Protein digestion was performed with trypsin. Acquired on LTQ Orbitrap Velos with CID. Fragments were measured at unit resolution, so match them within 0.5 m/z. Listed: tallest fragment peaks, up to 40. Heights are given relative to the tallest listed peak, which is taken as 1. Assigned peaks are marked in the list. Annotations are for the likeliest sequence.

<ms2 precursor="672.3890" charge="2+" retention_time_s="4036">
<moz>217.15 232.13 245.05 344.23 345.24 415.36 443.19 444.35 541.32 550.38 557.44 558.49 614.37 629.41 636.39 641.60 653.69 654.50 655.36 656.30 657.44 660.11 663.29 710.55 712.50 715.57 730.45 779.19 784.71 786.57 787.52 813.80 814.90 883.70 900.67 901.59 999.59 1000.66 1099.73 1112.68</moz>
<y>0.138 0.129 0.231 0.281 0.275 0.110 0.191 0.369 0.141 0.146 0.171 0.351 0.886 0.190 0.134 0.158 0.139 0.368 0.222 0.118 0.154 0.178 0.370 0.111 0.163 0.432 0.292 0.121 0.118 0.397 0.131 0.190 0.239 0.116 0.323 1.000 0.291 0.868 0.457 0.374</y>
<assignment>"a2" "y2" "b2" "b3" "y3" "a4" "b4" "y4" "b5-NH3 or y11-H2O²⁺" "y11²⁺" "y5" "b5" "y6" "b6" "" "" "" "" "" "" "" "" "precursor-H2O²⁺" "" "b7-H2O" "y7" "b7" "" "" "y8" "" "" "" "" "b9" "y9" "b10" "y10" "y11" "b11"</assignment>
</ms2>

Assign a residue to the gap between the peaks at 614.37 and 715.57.
A difference of 101.20 is observed; it matches threonine (T), residue mass 101.05.

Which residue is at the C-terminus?
Arginine, R.

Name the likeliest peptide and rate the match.
1. MLVVDATGLVLGR (99%)

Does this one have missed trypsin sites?
No site was missed.

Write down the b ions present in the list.
b2, b3, b4, b5, b6, b7, b9, b10 and b11.

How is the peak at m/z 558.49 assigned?
m/z 558.49 is b5: the first 5 residues (MLVVD), charge 1+.